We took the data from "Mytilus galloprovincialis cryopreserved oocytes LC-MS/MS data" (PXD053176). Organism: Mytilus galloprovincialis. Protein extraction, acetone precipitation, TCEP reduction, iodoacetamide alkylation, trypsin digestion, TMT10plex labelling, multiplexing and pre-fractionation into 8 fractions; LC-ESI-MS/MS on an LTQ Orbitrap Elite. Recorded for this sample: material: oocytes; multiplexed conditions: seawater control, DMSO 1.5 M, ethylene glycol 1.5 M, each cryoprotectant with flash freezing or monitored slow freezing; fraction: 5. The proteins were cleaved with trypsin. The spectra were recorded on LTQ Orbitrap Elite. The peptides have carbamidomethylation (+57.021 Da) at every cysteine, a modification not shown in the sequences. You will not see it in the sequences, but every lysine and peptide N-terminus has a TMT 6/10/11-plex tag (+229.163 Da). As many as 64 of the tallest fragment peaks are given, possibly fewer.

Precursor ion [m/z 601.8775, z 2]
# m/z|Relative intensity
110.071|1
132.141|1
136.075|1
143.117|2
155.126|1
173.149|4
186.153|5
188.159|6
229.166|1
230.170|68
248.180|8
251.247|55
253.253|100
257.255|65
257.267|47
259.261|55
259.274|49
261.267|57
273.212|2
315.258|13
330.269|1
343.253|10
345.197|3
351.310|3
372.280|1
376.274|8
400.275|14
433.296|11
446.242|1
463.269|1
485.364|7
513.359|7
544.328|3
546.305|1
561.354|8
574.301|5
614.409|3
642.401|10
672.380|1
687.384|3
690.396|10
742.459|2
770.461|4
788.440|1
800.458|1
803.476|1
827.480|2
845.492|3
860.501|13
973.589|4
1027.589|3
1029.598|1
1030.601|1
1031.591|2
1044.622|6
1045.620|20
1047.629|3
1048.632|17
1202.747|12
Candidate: LGIEQGK
Reliability: 0.99
Mods: only the fixed ones
Matched intensity: 28%
Bond coverage: 6 of 6
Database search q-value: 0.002
Protein: ribose-phosphate diphosphokinase (MGAL_10B054929, A0A8B6BMP0)
Protein positions: 42-48
Order not shown by the fragments: none
Assigned peaks:
whole tag: 230.170
a1: 315.258
b1: 343.253
a2: 372.280
y1: 376.274
b2: 400.275
y2: 433.296
a3: 485.364
b3: 513.359
y3-NH3: 544.328
y3: 561.354
a4: 614.409
b4: 642.401
y4-H2O: 672.380
y4: 690.396
a5: 742.459
b5: 770.461
y5: 803.476
b6: 827.480
y6: 860.501
p: 1202.747